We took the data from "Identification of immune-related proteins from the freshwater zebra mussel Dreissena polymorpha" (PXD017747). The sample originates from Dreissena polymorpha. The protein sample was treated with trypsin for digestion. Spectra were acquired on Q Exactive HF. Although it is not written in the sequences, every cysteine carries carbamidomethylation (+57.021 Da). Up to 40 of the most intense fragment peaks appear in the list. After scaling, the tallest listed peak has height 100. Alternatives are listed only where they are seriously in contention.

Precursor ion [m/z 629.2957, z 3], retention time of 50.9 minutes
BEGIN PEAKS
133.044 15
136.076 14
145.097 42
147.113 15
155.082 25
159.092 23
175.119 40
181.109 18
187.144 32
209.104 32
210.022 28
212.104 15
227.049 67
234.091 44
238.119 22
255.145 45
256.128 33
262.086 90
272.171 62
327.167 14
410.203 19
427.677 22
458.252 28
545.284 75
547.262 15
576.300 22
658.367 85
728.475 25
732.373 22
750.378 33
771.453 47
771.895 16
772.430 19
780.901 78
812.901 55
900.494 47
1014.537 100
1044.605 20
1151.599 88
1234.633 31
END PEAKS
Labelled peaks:
1014.54 → y8
262.09 → b2
1151.60 → y9
658.37 → y5
780.90 → y14-CH4SO++
545.28 → y4
272.17 → y2
812.90 → y14++
771.45 → y6
900.49 → y7
255.15 → y2-NH3
234.09 → a2
175.12 → y1
256.13 → internal PGT
1234.63 → y10-CH4SO
458.25 → y3
155.08 → internal PG
159.09 → imm. W
238.12 → internal PGT-H2O
576.30 → y9++
133.04 → imm. C(cam)
327.17 → internal PGTA
Peptide: TCPGTAM(ox)HNEIISWPR
How sure: secure, 98%
Other contenders: none in contention
Formula: C80H124N24O25S2 | Precursor mass error: +2.2 ppm | Cleavages seen: 10 of 15 | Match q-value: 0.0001 | Source protein: Peptidoglycan-recognition protein (DPMN_056893, A0A9D4CSJ6) | Taxon: Dreissena polymorpha | Order taken from the database: T1-C2, P3-M7